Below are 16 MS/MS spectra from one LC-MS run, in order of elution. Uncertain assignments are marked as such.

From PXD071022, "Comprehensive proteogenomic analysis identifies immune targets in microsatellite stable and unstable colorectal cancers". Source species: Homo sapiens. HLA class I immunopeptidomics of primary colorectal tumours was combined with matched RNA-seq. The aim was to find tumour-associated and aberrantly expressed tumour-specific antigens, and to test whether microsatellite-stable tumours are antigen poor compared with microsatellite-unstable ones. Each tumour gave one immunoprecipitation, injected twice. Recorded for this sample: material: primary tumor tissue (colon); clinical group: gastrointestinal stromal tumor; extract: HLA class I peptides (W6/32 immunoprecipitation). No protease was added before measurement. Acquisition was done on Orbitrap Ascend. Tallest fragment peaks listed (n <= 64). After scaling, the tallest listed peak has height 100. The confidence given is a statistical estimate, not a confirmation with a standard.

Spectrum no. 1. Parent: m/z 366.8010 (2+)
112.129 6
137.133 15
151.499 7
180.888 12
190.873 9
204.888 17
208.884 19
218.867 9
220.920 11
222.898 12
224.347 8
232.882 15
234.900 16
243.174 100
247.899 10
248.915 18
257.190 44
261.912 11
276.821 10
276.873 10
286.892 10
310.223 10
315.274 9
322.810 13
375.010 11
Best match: unidentified
Measured neutral mass: 731.587 Da

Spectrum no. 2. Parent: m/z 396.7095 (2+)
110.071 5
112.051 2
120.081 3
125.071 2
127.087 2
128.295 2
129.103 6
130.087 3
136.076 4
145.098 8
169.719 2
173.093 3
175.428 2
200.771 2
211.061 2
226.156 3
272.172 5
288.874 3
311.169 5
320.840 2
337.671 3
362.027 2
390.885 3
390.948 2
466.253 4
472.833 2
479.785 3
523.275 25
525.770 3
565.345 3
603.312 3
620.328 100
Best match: TAPGGHPR
Assignment confidence: good, 90%
Close rivals: none close
Error: +0.8 ppm | Bond coverage: 4 of 7 | Organism: Homo sapiens | Measured neutral mass: 791.404 Da
Identified fragments: 110.071 imm(H), 145.098 a2, 173.093 b2, 272.172 y2, 337.671 y7-NH3²⁺, 466.253 y4, 523.275 y5, 620.328 y6

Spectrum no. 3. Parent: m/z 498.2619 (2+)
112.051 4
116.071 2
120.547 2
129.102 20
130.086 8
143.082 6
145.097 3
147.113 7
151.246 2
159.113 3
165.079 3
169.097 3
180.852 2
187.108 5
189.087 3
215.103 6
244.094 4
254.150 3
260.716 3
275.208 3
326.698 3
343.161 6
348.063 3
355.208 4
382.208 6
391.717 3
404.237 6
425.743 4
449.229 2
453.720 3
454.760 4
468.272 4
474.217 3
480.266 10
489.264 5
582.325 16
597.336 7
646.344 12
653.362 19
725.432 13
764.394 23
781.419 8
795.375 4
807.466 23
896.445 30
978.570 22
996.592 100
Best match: VDQAGKYSK
Assignment confidence: good, 95%
Close rivals: none close
Error: +0.9 ppm | Bond coverage: 5 of 8 | Organism: Homo sapiens | Measured neutral mass: 994.509 Da
Identified fragments: 129.102 y1-H2O, 130.086 y1-NH3, 147.113 y1, 187.108 a2, 215.103 b2, 254.150 y4-H2O²⁺, 343.161 b3, 382.208 y7-H2O²⁺, 582.325 y5, 653.362 y6, 764.394 y7-NH3, 781.419 y7, 896.445 y8

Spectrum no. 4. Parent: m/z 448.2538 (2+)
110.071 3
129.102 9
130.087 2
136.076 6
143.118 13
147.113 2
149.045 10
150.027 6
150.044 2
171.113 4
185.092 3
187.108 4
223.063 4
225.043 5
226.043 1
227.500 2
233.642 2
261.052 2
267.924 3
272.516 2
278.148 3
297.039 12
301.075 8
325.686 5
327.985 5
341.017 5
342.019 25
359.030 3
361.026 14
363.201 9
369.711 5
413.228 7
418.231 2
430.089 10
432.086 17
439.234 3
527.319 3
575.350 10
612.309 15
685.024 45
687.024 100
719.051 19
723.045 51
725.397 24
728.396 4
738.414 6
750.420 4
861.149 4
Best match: AVLGHAAEK
Assignment confidence: good, 90%
Close rivals: none close
Error: +0.8 ppm | Bond coverage: 5 of 8 | Organism: Homo sapiens | Measured neutral mass: 894.493 Da
Identified fragments: 110.071 imm(H), 129.102 y1-H2O, 130.087 y1-NH3, 143.118 a2, 147.113 y1, 171.113 b2, 278.148 y5²⁺, 363.201 y7²⁺, 418.231 y4, 612.309 y6, 725.397 y7

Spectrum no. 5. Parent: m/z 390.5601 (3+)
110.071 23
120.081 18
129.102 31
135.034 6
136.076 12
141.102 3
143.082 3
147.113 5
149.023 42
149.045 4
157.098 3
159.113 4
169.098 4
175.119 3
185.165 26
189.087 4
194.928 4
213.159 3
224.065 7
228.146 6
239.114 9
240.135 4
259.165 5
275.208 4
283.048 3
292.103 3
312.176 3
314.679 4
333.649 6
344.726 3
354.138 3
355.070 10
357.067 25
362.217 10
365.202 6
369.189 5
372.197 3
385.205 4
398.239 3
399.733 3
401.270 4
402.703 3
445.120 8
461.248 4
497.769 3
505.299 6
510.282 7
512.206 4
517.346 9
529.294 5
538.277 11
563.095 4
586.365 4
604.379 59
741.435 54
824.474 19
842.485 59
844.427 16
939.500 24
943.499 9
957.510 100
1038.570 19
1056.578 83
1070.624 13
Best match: none found
Measured neutral mass: 1168.658 Da

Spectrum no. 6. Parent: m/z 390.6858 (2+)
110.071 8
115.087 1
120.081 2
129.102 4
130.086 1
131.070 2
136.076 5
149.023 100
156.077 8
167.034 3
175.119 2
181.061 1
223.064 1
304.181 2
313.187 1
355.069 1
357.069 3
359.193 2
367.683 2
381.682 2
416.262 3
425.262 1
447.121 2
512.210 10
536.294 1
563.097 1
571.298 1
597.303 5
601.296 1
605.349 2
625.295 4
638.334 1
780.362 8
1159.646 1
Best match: no peptide assigned
Measured neutral mass: 779.357 Da

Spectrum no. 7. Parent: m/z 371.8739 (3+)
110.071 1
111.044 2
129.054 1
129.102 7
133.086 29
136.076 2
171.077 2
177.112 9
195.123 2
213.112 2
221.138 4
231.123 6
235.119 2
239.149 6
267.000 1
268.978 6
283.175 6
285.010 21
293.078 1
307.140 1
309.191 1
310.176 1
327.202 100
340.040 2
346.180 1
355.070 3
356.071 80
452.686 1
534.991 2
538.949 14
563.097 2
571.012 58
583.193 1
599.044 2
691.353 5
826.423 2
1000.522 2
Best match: unassigned
Measured neutral mass: 1112.600 Da

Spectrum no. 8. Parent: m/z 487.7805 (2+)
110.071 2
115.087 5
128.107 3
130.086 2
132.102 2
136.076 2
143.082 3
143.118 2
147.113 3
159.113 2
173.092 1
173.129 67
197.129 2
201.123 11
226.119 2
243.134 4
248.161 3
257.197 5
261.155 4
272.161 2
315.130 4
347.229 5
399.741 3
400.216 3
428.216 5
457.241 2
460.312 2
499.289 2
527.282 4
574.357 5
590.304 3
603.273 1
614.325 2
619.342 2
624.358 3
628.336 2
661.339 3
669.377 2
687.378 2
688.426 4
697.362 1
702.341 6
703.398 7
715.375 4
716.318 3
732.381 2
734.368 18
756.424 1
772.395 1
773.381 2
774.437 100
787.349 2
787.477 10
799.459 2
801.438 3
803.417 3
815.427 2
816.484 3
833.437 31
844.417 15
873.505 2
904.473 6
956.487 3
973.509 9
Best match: LSLANESKI
Assignment confidence: fair, 80%
Close rivals: LSALNESKI [speculative, 10%]; ASLQDLKTV [speculative, 5%]
Measured neutral mass: 973.546 Da
Identified fragments for the first candidate: 132.102 y1, 173.129 a2, 201.123 b2, 272.161 internal SLA, 315.130 internal ANE, 347.229 y3, 428.216 internal LANE, 499.289 b5, 628.336 b6, 756.424 y7-H2O, 774.437 y7
Likely interfering peptide: AAVDRTTEL [z=2] - 143.082 b2, 614.325 b6, 619.342 y5, 715.375 b7, 734.368 y6, 833.437 y7, 844.417 b8, 904.473 y8

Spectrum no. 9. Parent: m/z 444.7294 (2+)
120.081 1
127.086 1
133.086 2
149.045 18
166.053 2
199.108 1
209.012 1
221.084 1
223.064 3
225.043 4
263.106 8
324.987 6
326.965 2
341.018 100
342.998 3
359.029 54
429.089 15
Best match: GPLGSTIPM[Oxidation]
Assignment confidence: speculative, 25%
Close rivals: none close
Measured neutral mass: 887.444 Da
Identified fragments: 127.086 a2, 166.053 y1, 199.108 y2-CH4SO, 263.106 y2

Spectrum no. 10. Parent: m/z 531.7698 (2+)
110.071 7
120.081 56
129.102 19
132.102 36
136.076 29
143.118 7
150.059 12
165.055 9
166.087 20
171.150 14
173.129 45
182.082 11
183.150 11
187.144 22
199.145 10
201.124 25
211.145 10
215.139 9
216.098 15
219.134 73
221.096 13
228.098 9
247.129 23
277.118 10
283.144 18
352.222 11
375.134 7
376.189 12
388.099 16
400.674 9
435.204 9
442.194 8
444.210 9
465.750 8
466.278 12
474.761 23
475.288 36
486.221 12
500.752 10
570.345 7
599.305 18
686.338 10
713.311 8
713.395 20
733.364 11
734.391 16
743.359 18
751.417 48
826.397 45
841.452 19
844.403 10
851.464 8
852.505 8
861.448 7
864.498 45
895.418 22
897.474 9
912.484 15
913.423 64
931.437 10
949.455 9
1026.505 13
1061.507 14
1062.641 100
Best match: LPDSSVSGTSL
Assignment confidence: firm, 98%
Close rivals: none close
Error: +0.9 ppm | Bond coverage: 7 of 10 | Organism: Homo sapiens | Measured neutral mass: 1061.525 Da
Identified fragments: 132.102 y1, 183.150 a2, 201.124 y2-H2O, 211.145 b2, 219.134 y2, 486.221 internal PDSSV, 599.305 b6, 686.338 b7, 743.359 b8, 826.397 b9-H2O, 844.403 b9, 913.423 b10-H2O, 931.437 b10, 949.455 y10

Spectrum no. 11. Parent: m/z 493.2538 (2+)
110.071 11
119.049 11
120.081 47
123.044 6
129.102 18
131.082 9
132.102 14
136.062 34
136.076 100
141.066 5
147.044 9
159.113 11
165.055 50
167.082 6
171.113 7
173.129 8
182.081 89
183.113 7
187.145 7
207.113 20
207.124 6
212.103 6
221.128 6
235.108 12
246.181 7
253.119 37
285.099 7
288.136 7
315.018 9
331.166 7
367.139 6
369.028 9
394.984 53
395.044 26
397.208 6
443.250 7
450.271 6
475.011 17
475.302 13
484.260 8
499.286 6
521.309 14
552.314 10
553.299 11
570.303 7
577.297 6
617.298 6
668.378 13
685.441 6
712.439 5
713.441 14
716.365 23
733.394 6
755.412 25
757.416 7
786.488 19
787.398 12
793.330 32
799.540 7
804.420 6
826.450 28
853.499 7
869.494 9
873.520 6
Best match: VALNTAYAY
Assignment confidence: fair, 80%
Close rivals: none close
Measured neutral mass: 984.493 Da
Identified fragments: 136.076 imm(Y), 171.113 b2, 182.081 y1, 235.108 y2-H2O, 253.119 y2, 499.286 b5, 552.314 b6-H2O, 553.299 b6-NH3, 716.365 b7-NH3, 733.394 b7, 787.398 b8-NH3, 804.420 b8

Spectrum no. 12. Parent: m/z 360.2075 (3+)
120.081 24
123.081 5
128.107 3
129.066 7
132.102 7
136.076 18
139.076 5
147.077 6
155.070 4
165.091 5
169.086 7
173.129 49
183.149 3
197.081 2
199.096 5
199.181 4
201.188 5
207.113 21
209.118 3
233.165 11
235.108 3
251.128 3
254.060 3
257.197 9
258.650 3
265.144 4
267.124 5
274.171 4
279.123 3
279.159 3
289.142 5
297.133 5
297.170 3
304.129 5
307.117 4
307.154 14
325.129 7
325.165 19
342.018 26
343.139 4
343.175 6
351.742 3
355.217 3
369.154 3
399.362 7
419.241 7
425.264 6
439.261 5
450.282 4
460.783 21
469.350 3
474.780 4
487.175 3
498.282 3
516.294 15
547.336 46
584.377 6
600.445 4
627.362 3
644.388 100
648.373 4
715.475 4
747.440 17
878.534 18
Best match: unidentified
Measured neutral mass: 1077.601 Da

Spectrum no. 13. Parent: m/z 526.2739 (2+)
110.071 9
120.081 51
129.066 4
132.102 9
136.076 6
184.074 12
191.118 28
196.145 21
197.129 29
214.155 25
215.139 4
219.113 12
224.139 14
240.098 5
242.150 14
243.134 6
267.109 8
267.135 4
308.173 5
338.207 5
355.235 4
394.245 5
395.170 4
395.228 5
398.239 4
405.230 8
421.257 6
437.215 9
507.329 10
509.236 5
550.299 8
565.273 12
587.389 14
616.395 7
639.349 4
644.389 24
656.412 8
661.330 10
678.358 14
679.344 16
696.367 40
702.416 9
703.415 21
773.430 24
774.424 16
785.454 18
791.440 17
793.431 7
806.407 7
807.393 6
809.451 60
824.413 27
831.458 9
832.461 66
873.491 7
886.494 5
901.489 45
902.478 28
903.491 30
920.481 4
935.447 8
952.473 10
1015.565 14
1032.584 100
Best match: no confident match
Measured neutral mass: 1050.533 Da
Some peaks fit a peptide that may have been co-isolated: QLLGLHEQL [z=2] - 132.102 y1, 242.150 b2, 355.235 b3, 639.349 y5, 696.367 y6, 791.440 b7, 809.451 y7

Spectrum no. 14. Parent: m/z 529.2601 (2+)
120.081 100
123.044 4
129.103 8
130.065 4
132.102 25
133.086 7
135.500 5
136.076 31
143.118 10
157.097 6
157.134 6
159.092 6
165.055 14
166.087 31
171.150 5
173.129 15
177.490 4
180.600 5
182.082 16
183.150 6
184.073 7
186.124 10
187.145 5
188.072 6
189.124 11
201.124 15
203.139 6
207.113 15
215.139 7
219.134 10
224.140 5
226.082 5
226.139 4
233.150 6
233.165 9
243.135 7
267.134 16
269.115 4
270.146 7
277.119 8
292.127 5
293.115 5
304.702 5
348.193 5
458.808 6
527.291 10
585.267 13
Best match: no reliable match
Measured neutral mass: 1056.506 Da

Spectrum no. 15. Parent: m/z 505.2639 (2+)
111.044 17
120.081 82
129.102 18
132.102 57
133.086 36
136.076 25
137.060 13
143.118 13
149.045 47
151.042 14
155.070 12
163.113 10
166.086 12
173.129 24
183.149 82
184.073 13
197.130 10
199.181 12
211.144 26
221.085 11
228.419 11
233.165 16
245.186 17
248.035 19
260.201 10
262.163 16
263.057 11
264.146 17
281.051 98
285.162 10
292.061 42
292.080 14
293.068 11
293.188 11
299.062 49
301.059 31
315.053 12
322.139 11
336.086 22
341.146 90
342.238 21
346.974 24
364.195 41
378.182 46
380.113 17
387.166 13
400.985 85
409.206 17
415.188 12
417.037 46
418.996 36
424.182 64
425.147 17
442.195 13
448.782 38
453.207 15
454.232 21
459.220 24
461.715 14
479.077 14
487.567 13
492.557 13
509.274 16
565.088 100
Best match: unidentified
Measured neutral mass: 1008.513 Da

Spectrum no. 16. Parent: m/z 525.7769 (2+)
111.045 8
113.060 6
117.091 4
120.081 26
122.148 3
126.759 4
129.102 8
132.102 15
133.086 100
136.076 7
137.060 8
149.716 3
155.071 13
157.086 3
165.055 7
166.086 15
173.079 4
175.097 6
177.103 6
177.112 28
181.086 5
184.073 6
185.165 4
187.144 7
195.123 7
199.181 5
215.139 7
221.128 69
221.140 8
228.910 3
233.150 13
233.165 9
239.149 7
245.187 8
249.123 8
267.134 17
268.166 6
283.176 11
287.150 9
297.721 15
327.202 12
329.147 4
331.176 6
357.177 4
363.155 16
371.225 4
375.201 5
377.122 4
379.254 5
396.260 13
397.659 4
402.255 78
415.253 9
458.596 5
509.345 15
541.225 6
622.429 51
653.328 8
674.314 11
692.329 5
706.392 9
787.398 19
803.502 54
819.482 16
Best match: unidentified
Measured neutral mass: 1049.539 Da